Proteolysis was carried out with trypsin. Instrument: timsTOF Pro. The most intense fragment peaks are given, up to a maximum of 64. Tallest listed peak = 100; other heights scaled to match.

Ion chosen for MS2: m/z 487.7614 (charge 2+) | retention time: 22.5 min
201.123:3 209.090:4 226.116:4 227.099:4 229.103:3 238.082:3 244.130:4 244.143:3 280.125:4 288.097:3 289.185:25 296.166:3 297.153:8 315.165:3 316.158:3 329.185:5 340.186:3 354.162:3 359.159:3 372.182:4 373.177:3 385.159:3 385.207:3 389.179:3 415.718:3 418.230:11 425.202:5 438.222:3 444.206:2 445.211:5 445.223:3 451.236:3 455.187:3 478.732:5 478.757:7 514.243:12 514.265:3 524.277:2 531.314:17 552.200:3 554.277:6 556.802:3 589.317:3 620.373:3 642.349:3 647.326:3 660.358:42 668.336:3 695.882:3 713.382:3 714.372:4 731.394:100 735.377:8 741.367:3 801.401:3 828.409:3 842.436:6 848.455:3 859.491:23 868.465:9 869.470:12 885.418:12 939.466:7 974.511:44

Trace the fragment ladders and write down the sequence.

The neutral mass calculated from the precursor m/z 487.7614 and charge 2+ is 973.508 Da.

We read the y series from the C-terminus, starting from water plus a proton (19.018):
y? 289.185: +270.167 = unidentified residues
y? 418.230: +129.045 = E
y? 531.314: +113.084 = L/I
y? 660.358: +129.044 = E
y? 731.394: +71.036 = A
y? 859.491: +128.097 = K
Spacing between the final y ion and MH+: 115.02 = D

b series, read from the N-terminus, starting from a proton (1.007):
b2 244.130: +243.123 = a gap consistent with D + K, or R + S
b3 315.165: +71.035 = A
b4 444.206: +129.041 = E
b? 828.409: +384.203 = unidentified residues
Whole peptide (MH+, less water) minus the last b ion: 128.10 = K

Across the two ladders, b 828.409 to the complement of y 289.185: 142.07 = possibly A + A

Partial sequence: DKAELE[142.07 Da]K. I and L are not distinguished.

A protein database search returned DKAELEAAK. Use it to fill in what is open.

142.07 Da is AA, whose residues add up to 142.074.
Total: 973.508 Da calculated, 973.508 Da from the precursor.

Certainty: almost certain
Annotated peaks:
201.123 y2-NH3
226.116 b2-H2O
244.130 b2
289.185 y3
297.153 b3-H2O
315.165 b3
385.207 internal LEAA
418.230 y4
444.206 b4
478.757 precursor-H2O^2
531.314 y5
642.349 y6-H2O
660.358 y6
713.382 y7-H2O
714.372 y7-NH3
731.394 y7
828.409 b8
859.491 y8
974.511 precursor